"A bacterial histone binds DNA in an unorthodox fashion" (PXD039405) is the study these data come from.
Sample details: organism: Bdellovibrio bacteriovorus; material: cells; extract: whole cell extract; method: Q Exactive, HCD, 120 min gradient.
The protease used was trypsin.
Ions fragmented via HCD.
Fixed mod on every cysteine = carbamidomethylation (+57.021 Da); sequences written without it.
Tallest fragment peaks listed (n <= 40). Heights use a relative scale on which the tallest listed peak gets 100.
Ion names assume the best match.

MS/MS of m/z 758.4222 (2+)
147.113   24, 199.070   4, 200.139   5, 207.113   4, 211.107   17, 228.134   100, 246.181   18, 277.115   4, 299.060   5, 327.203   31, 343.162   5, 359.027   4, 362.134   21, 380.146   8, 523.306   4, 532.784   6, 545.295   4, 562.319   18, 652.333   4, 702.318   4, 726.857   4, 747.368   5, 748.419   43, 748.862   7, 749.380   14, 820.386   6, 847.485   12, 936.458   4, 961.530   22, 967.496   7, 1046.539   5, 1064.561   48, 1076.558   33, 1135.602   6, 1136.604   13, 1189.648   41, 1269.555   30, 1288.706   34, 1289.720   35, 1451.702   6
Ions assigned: {"147.113": "y1", "562.319": "y5", "748.419": "y7", "847.485": "y8", "961.530": "y9", "1076.558": "y10", "1189.648": "y11", "1288.706": "y12", "228.134": "b2", "327.203": "b3", "545.295": "y5-NH3", "211.107": "b2-NH3", "652.333": "b6-NH3", "200.139": "a2", "343.162": "int. LDN", "1289.720": "y12 isotope"}
Potential peptides:
1. VQVLDNVSVNSTLK | 0.99
Formula: C65H114N18O23 | Calculated mass: 1514.8304 Da | Mass error: -0.4 ppm | Explained intensity: 65% | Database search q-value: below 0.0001 | Source protein: Rhs family protein (B9G79_16685, A0A1Z3NCC8) | Species: Bdellovibrio bacteriovorus | Measured neutral mass: 1514.830 Da | Stretches of unproven order: V1-Q2, S8-V9, N10-L13